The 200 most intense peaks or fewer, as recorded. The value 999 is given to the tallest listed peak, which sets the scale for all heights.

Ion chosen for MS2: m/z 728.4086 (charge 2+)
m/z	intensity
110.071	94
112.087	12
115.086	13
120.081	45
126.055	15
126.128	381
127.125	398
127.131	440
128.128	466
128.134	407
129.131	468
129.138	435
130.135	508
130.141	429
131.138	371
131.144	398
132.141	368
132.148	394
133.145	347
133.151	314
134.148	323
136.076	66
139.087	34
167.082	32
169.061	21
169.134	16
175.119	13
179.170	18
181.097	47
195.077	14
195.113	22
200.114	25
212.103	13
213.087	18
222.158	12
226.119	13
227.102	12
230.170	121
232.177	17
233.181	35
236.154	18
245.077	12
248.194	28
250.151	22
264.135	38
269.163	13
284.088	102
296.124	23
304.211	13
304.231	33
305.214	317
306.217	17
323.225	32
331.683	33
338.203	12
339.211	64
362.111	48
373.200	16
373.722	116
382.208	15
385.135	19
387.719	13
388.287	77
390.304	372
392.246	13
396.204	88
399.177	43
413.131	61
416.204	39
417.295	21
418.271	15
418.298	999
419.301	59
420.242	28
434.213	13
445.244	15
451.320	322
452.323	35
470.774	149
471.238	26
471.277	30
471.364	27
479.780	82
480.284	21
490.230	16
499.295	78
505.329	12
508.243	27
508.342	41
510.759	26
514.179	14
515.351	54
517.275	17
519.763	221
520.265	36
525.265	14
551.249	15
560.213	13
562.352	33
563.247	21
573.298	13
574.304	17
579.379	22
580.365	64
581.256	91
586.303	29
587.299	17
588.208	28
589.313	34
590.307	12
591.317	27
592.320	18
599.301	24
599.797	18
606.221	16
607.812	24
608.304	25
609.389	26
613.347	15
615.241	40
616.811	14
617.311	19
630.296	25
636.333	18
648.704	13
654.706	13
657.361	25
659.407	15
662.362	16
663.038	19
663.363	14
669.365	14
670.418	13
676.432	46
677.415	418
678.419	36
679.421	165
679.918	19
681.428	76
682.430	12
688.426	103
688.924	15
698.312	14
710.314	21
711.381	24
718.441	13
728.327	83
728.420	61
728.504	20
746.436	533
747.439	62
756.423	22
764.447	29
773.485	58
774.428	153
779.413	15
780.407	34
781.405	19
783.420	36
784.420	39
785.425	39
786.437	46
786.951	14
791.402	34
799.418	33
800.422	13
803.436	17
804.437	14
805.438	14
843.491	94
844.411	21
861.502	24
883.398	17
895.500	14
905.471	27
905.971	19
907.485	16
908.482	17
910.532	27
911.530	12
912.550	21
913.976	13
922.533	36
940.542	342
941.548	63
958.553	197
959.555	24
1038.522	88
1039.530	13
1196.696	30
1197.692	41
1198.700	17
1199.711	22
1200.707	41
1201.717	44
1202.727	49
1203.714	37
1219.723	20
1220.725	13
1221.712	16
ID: [+304.2071]-LPPS[+79.9663]PEK[+304.2071] (0.99)
Molecular formula: C51[13C]14H109N10[15N]4O20P | Calculated mass: 1454.8031 Da | Share of listed intensity explained: 72% | Backbone bonds with an ion: 6 of 6 | Protein match: Microtubule-associated protein 4 (MAP4, P27816) | Termini: one end was not made by the enzyme
Identified fragments: 451.320 -> y1; 580.365 -> y2; 677.415 -> y3; 844.411 -> y4; 471.238 -> y5++; 1038.522 -> y6; 519.763 -> y6++; 418.298 -> b1; 515.351 -> b2; 562.352 -> y2-H2O; 659.407 -> y3-H2O; 746.436 -> y4-H3PO4; 373.722 -> y4-H3PO4++; 843.491 -> y5-H3PO4; 940.542 -> y6-H3PO4; 470.774 -> y6-H3PO4++; 510.759 -> y6-H2O++; 681.428 -> b4-H3PO4; 390.304 -> a1; 679.421 -> precursor-H3PO4++; 195.113 -> internal PP; 227.102 -> internal PE; 362.111 -> internal PPS[+79.9663]; 588.208 -> internal PPS[+79.9663]PE; 305.214 -> whole tag; 126.128 -> tag reporter; 127.125 -> tag reporter; 127.131 -> tag reporter; 128.128 -> tag reporter; 128.134 -> tag reporter; 129.131 -> tag reporter; 129.138 -> tag reporter; 130.135 -> tag reporter; 130.141 -> tag reporter; 131.138 -> tag reporter; 131.144 -> tag reporter; 132.141 -> tag reporter; 132.148 -> tag reporter; 133.145 -> tag reporter; 133.151 -> tag reporter; 134.148 -> tag reporter; 306.217 -> whole tag isotope; 419.301 -> b1 isotope; 452.323 -> y1 isotope; 471.277 -> y6-H3PO4++ isotope; 520.265 -> y6++ isotope; 678.419 -> y3 isotope; 679.918 -> precursor-H3PO4++ isotope; 682.430 -> b4-H3PO4 isotope; 747.439 -> y4-H3PO4 isotope; 941.548 -> y6-H3PO4 isotope; 1039.530 -> y6 isotope

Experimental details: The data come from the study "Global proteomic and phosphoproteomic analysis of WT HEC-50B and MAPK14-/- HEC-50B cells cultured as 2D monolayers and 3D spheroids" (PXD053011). Sample organism: Homo sapiens. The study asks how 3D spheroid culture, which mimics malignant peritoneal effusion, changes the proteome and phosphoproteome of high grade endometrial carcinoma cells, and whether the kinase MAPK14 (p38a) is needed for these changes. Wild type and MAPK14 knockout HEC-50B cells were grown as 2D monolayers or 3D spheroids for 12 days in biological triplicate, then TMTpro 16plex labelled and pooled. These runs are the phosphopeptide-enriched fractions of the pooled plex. Recorded for this sample: strain: HEC-50B; material: cells; time: 12 days culture; extract: phosphopeptides (Fe-NTA enrichment); mixed conditions: wild type and MAPK14 knockout, 2D monolayer and 3D spheroid; fraction: 1. The proteins underwent trypsin digestion. Setup: Orbitrap Exploris 480, HCD.